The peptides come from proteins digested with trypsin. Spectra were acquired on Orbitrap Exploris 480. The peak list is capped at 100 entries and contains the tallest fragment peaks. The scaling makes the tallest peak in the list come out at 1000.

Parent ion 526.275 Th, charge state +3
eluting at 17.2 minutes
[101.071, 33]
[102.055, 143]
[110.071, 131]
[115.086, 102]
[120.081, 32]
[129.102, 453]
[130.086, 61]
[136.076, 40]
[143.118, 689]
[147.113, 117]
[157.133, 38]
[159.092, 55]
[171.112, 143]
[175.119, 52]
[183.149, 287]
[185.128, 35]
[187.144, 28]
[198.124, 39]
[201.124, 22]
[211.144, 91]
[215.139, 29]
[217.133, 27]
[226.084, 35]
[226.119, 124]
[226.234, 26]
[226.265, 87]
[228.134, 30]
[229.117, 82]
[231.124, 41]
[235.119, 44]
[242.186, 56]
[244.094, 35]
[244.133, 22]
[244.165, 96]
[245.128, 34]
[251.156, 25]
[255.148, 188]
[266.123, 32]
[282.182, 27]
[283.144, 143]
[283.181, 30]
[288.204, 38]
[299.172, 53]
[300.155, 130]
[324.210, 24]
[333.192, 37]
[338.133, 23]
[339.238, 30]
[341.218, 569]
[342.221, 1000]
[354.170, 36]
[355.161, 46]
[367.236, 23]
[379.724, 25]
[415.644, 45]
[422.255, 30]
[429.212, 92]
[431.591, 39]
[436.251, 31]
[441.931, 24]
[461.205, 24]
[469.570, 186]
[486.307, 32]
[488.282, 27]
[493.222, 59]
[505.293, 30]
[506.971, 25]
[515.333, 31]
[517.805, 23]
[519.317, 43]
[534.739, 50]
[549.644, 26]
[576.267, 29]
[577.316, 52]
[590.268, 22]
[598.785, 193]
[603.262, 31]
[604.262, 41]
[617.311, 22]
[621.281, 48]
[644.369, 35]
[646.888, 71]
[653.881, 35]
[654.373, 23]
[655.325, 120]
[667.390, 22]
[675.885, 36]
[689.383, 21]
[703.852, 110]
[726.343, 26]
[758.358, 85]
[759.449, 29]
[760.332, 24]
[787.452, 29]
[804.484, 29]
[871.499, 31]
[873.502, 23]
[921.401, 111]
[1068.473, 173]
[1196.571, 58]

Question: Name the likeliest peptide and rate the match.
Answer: AVPLKFYHQC[+57.0215]WK (99%)

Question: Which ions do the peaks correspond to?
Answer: 143.12 a2 | 129.10 y1-H2O | 598.79 y8^2 | 469.57 y10^3 | 1068.47 y7 | 171.11 b2 | 110.07 H immonium | 655.33 y9^2 | 147.11 y1 | 921.40 y6 | 703.85 y10^2 | 130.09 y1-NH3 | 493.22 y3 | 1196.57 y8 | 159.09 W immonium | 534.74 y7^2 | 621.28 y4 | 136.08 Y immonium | 333.19 y2 | 101.07 Q immonium | 120.08 F immonium | 486.31 internal-PLKF | 339.24 internal-PLK | 461.21 y6^2 | 590.27 y8-NH3^2